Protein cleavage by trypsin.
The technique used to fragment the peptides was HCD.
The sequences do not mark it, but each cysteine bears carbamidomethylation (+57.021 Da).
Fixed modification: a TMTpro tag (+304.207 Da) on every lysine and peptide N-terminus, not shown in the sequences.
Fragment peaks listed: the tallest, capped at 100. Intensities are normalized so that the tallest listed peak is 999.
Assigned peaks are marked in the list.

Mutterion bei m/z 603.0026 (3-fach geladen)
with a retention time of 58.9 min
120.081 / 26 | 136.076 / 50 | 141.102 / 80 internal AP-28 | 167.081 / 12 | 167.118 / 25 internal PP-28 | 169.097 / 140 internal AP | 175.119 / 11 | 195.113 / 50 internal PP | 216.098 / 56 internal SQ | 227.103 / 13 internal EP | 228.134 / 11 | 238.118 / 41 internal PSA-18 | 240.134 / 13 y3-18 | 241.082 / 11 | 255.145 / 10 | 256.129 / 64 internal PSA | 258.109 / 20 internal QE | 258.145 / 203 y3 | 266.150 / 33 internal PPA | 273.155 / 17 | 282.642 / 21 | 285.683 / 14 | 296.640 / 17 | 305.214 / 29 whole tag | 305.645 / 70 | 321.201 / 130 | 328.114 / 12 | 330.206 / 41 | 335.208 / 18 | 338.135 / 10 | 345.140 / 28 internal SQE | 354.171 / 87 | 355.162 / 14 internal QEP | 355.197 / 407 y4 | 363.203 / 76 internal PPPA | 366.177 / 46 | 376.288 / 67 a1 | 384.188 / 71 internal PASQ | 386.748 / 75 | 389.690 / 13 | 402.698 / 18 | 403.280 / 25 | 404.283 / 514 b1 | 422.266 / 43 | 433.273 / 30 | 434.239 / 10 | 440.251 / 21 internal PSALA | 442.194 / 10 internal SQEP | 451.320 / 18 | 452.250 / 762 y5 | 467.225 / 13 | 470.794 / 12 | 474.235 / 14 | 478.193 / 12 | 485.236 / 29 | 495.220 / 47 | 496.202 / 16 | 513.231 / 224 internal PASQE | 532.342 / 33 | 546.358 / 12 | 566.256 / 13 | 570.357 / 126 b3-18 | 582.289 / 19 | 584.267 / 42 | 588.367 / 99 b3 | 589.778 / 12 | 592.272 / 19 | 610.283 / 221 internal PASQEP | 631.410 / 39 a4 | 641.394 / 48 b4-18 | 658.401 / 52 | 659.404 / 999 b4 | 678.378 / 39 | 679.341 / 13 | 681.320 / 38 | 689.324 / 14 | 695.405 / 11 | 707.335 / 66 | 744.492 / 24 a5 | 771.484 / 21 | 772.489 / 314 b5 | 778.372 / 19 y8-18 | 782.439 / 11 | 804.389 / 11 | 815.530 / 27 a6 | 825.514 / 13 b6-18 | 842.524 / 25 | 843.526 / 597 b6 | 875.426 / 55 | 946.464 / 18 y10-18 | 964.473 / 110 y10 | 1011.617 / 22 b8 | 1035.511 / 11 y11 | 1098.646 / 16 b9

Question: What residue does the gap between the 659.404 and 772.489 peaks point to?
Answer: The spacing of 113.085 matches leucine or isoleucine (L/I), whose residue mass is 113.084.

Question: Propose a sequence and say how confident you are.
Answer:
1. VPSALAPASQEPPPAA (confidence 99%)